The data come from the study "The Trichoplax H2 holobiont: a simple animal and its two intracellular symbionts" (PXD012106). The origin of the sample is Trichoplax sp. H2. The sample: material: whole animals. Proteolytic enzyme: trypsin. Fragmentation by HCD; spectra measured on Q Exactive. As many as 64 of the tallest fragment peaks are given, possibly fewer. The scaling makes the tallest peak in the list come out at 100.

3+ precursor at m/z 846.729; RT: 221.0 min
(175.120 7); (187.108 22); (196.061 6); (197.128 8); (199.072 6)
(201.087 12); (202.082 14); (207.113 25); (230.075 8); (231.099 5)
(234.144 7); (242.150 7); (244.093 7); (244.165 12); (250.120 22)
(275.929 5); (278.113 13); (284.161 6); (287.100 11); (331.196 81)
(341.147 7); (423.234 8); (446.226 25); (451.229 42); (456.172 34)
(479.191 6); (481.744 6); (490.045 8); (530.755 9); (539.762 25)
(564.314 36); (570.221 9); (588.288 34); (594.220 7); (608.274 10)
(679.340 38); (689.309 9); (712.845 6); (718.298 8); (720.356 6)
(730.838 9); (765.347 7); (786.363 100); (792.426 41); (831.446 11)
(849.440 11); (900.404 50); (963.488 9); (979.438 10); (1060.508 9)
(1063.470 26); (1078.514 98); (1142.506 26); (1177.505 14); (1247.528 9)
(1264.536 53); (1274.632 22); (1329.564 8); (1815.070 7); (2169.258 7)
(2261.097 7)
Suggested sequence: DVVHIDIGNDPVSNYNPNEDPSK, very strong
Mods: none; Chemical formula: C108H164N30O41; Explained intensity: 81%; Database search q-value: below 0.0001; Measured neutral mass: 2537.165 Da
Identified fragments:
y2 +SK 234.144
y3 +P 331.196
y4 +D 446.226
y6 +NE 689.309
y7 +P 786.363
y8 +N 900.404
y9 +Y 1063.470
y10 +N 1177.505
y11 +S 1264.536
y13++ +PV 730.838
b4 451.229
b5 +I 564.314
b6 +D 679.340
b7 +I 792.426
b8 +G 849.440
b9 +N 963.488
b10 +D 1078.514
b10++ 539.762
b11++ +P 588.288
b12 +V 1274.632
y11-NH3 1247.528
b8-H2O 831.446
b10-H2O 1060.508
b10-H2O++ 530.755
a2 187.108
a4 423.234
internal-PV 197.128
internal-SN 202.082
internal-ND 230.075
internal-NE 244.093
internal-NY-CO 250.120
internal-NY 278.113
internal-PVS 284.161
internal-GND 287.100
internal-PNE 341.147
internal-PNED 456.172
internal-SNYN 479.191